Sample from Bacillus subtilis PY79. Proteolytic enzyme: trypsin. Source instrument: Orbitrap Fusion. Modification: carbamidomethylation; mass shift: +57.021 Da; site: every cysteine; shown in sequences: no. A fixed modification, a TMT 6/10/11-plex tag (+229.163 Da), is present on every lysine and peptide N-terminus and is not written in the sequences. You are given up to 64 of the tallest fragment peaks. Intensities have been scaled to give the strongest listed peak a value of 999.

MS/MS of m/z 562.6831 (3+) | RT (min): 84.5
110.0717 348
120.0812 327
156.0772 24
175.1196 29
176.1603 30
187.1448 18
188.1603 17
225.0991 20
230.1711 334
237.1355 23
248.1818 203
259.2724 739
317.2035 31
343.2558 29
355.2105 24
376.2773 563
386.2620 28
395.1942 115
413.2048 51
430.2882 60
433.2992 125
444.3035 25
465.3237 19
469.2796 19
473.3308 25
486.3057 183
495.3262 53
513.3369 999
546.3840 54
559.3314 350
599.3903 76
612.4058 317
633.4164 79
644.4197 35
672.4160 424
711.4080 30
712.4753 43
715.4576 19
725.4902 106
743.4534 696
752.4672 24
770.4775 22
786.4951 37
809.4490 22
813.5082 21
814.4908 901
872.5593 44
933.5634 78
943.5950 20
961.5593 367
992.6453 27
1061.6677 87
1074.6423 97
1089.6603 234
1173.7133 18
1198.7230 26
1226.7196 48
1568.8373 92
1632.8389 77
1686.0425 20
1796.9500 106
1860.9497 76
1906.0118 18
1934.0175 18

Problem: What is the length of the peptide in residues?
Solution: The peptide is 11 residues long.

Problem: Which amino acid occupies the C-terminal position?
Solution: Lysine, i.e. K.

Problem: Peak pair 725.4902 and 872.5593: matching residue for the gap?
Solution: Between the peaks lies a gap of 147.0691, matching phenylalanine (F), for which the residue mass is 147.0684.

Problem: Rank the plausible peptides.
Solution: {"SIEIAAFLVHK": "99%"}

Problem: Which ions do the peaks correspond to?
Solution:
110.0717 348 Imm-H
120.0812 327 Imm-F
156.0772 24 unknown
175.1196 29 unknown
176.1603 30 unknown
187.1448 18 unknown
188.1603 17 unknown
225.0991 20 unknown
230.1711 334 tag ion
237.1355 23 VH internal
248.1818 203 unknown
259.2724 739 unknown
317.2035 31 b1
343.2558 29 unknown
355.2105 24 unknown
376.2773 563 y1
386.2620 28 unknown
395.1942 115 unknown
413.2048 51 unknown
430.2882 60 b2
433.2992 125 unknown
444.3035 25 unknown
465.3237 19 unknown
469.2796 19 unknown
473.3308 25 unknown
486.3057 183 unknown
495.3262 53 y2-H2O
513.3369 999 y2
546.3840 54 unknown
559.3314 350 b3
599.3903 76 unknown
612.4058 317 y3
633.4164 79 unknown
644.4197 35 a4
672.4160 424 b4
711.4080 30 unknown
712.4753 43 unknown
715.4576 19 a5
725.4902 106 y4
743.4534 696 b5
752.4672 24 unknown
770.4775 22 unknown
786.4951 37 a6
809.4490 22 unknown
813.5082 21 unknown
814.4908 901 b6
872.5593 44 y5
933.5634 78 a7
943.5950 20 y6
961.5593 367 b7
992.6453 27 unknown
1061.6677 87 unknown
1074.6423 97 b8
1089.6603 234 unknown
1173.7133 18 b9
1198.7230 26 unknown
1226.7196 48 unknown
1568.8373 92 unknown
1632.8389 77 unknown
1686.0425 20 p
1796.9500 106 unknown
1860.9497 76 unknown
1906.0118 18 unknown
1934.0175 18 unknown